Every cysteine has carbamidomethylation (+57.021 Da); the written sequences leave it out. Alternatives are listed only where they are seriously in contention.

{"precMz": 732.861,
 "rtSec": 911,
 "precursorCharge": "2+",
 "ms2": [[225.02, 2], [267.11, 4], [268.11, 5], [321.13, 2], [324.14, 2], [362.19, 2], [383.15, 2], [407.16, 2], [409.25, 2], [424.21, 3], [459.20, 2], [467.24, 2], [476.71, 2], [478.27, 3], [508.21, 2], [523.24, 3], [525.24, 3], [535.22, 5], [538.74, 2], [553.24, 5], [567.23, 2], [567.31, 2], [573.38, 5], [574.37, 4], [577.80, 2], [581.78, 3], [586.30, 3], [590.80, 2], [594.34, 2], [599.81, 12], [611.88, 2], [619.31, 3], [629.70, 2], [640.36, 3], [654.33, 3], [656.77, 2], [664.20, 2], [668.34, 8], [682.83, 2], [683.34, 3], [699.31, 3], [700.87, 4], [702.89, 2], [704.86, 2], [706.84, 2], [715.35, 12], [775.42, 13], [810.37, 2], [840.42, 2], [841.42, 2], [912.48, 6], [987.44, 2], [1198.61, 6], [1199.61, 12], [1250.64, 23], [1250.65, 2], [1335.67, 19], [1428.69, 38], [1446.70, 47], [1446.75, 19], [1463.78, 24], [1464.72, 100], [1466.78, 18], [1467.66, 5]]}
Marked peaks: {"b2": 267.11, "b4-H2O": 407.16, "a5": 525.24, "b5-H2O": 535.22, "b10++": 538.74, "b5": 553.24, "y5": 573.38, "y11-H2O++": 590.80, "y11++": 599.81, "y12++": 668.34, "y7": 775.42, "y8": 912.48, "y11": 1198.61, "y12": 1335.67, "precursor": 1464.72}
Peptide call: EHGTQHSDAILTR
Reliability: firm
Also possible: none
Theoretical neutral mass: 1463.7117 Da
Explained intensity: 39%
Bond coverage: 6 of 12
Species: Escherichia coli
Observed mass: 1463.707 Da
Order not fixed by the main ion series: G3-Q5, S7-D8, A9-I10, L11-R13

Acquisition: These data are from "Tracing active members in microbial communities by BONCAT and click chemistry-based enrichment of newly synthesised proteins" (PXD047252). The study's record names Saccharomyces cerevisiae and Escherichia coli str. K-12 substr. W3110. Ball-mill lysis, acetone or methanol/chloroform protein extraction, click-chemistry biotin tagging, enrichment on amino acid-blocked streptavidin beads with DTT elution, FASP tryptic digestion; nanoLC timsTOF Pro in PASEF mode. Conditions of this sample: extract: newly synthesised protein eluate (amino acid-blocked streptavidin beads). Digestion enzyme: trypsin. The measurements were made on Bruker Daltonics timsTOF series.